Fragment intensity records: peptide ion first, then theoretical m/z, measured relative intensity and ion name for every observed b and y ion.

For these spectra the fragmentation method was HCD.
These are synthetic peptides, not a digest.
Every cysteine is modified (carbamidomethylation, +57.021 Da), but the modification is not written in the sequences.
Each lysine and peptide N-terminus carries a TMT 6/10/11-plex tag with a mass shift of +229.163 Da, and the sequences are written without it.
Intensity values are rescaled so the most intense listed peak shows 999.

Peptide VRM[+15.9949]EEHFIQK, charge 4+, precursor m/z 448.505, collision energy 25
1) 252.671[60] <y(2)(2+)>
2) 309.213[90] <y(3)(2+)>
3) 343.178[90] <b(6)(3+)>
4) 376.276[310] <y(1)>
5) 381.212[20] <b(4)(2+)>
6) 382.747[30] <y(4)(2+)>
7) 392.201[220] <b(7)(3+)>
8) 429.895[100] <b(8)(3+)>
9) 445.734[70] <b(5)(2+)>
10) 472.582[70] <b(9)(3+)>
11) 504.334[989] <y(2)>
12) 514.263[999] <b(6)(2+)>
13) 587.797[609] <b(7)(2+)>
14) 617.418[150] <y(3)>
15) 644.339[100] <b(8)(2+)>
16) 764.487[10] <y(4)>
17) 890.460[10] <b(5)>

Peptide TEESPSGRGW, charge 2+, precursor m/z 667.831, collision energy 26
1) 205.097[70] <y(1)>
2) 262.119[200] <y(2)>
3) 331.218[160] <b(1)>
4) 460.260[280] <b(2)>
5) 537.275[999] <b(8)(2+)>
6) 565.786[210] <b(9)(2+)>
7) 589.303[649] <b(3)>
8) 676.335[480] <b(4)>
9) 746.358[689] <y(7)>
10) 860.420[180] <b(6)>
11) 875.401[330] <y(8)>
12) 917.441[150] <b(7)>
13) 1004.443[260] <y(9)>

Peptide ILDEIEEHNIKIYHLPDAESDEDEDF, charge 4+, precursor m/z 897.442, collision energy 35
1) 166.086[310] <y(1)>
2) 281.113[170] <y(2)>
3) 343.254[150] <b(1)>
4) 456.338[40] <b(2)>
5) 571.365[150] <b(3)>
6) 598.345[100] <b(11)(3+)>
7) 604.822[90] <b(8)(2+)>
8) 636.040[110] <b(12)(3+)>
9) 661.843[110] <b(9)(2+)>
10) 690.394[170] <b(13)(3+)>
11) 700.408[190] <b(4)>
12) 718.385[80] <b(10)(2+)>
13) 736.081[420] <b(14)(3+)>
14) 773.775[230] <b(15)(3+)>
15) 813.492[70] <b(5)>
16) 844.469[240] <b(17)(3+)>
17) 868.148[90] <b(18)(3+)>
18) 897.014[999] <b(11)(2+)>
19) 911.162[170] <b(19)(3+)>
20) 942.535[110] <b(6)>
21) 953.556[180] <b(12)(2+)>
22) 978.515[190] <b(21)(3+)>
23) 1021.529[110] <b(22)(3+)>
24) 1035.088[240] <b(13)(2+)>
25) 1059.871[170] <b(23)(3+)>
26) 1071.577[180] <b(7)>
27) 1103.617[370] <b(14)(2+)>
28) 1141.228[60] <b(25)(3+)>
29) 1160.159[200] <b(15)(2+)>